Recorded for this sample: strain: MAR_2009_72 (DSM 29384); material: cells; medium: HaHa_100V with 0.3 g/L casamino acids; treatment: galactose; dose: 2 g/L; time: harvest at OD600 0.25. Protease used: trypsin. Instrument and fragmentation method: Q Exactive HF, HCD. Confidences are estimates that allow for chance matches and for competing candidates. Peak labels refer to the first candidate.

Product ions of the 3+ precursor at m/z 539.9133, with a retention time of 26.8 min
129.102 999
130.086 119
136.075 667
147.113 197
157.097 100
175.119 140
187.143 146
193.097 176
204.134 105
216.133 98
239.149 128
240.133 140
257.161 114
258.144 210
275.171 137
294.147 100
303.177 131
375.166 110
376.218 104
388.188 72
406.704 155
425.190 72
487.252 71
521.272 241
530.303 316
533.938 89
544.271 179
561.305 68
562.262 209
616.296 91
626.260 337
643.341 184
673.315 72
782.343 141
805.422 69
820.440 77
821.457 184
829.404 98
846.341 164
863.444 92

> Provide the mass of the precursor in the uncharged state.
1616.718 Da, from (m/z − 1.00728) × 3.

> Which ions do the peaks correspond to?
- 147.113: y1 +K
- 294.147: y2 +M(ox)
- 425.190: y3 +M
- 626.260: y5 +SN
- 846.341: y7 +GY
- 157.097: b2 +GV
- 544.271: b6
- 643.341: b7 +V
- 829.404: b9 +EG
- 130.086: y1-NH3
- 562.262: y5-CH4SO
- 782.343: y7-CH4SO
- 129.102: a2
- 216.133: a3
- 136.075: Y immonium

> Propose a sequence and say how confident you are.
GVSKGDVEGYSNMM(ox)K
Est. probability: 0.90
Competing matches: GVSKGDVEGYSNM(ox)MK (0.05)

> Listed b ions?
b2, b6, b7 and b9.

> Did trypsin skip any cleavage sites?
1 skipped, after K4.